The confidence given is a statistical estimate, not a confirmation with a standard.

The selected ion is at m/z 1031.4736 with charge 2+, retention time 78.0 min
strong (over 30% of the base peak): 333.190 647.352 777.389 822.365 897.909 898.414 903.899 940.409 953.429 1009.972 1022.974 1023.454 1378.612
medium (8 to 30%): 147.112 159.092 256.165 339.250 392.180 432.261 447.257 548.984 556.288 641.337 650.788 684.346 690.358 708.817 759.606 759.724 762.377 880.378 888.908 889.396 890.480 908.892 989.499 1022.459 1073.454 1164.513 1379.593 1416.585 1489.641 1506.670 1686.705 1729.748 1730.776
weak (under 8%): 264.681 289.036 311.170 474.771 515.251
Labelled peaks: y1 +K at 147.112 | y2 +W at 333.190 | y3 +V at 432.261 | y6 +SGA at 647.352 | y7 +D at 762.377 | y9 +NI at 989.499 | y13 at 1378.612 | y14 +Q at 1506.670 | y15++ +H at 822.365 | y16++ +Y at 903.899 | y17++ +V at 953.429 | b2 +[+43.0058]-LV at 256.165 | b4 +YH at 556.288 | b5 +Q at 684.346 | b9 at 1073.454 | b11++ +NI at 650.788 | b16 at 1729.748 | y14-NH3 at 1489.641 | b8-H2O at 940.409 | p-H2O++ at 1022.459 | p-NH3++ at 1022.974 | immonium W at 159.092
Sequence: [+43.0058]-LVYHQGGC[+57.0215]DNIDSGAVWK
Posterior probability: 99%
PTMs: carbamylation on the N-terminus and carbamidomethylation on C8
Chemical formula: C89H132N26O29S
Calculated monoisotopic mass: 2060.9374 Da
Precursor mass error: -2.3 ppm
Explained intensity: 50%
Species: Homo sapiens
Neutral mass: 2060.933 Da
Order not shown by the fragments: G6-D9, N10-I11, S13-A15

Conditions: Origin (species): Homo sapiens. Recorded for this sample: strain: U2OS; treatment: untreated; time: 0 h; extract: His10-SUMO-2 conjugate purification (denaturing). The enzyme used for digestion was trypsin. Fragmentation by HCD.